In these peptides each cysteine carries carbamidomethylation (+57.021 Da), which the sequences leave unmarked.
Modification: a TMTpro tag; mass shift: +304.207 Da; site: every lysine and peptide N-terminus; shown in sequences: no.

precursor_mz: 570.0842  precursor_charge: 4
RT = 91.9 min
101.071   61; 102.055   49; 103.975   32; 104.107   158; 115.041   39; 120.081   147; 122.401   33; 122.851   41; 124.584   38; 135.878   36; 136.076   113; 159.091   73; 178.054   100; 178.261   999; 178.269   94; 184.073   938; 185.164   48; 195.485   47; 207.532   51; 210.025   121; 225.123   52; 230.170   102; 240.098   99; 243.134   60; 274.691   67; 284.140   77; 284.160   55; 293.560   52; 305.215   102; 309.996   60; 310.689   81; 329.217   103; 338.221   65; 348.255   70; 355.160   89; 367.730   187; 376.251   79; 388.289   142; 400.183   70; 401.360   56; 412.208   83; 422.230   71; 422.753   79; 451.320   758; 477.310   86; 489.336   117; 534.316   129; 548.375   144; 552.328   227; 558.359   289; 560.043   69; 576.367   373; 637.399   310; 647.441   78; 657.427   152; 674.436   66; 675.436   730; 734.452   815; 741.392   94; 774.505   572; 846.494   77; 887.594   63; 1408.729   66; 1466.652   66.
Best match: ALSVVLEQDGVQPWK
How sure: very high, 99%
Also possible: -
Modified residues: only the fixed ones
Calculated monoisotopic mass: 2276.3026 Da
Matched intensity: 52%
Observed mass: 2276.308 Da
Peak annotations:
| m/z | ion |
|---|---|
| 101.071 | imm. Q |
| 102.055 | imm. E |
| 159.091 | imm. W |
| 225.123 | internal LE-H2O |
| 243.134 | internal LE |
| 284.140 | internal PW |
| 305.215 | intact tag |
| 310.689 | y2-NH3 2+ |
| 348.255 | a1 |
| 367.730 | y3 2+ |
| 376.251 | b1 |
| 400.183 | internal QDGV |
| 451.320 | y1 |
| 489.336 | b2 |
| 548.375 | a3 |
| 558.359 | b3-H2O |
| 576.367 | b3 |
| 637.399 | y2 |
| 647.441 | a4 |
| 657.427 | b4-H2O |
| 675.436 | b4 |
| 734.452 | y3 |
| 774.505 | b5 |
| 887.594 | b6 |

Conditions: The sample was prepared from Mus musculus. The sample: material: heart. Protease used: trypsin. The mass spectrometer used was Orbitrap Fusion Lumos, with HCD as the fragmentation method.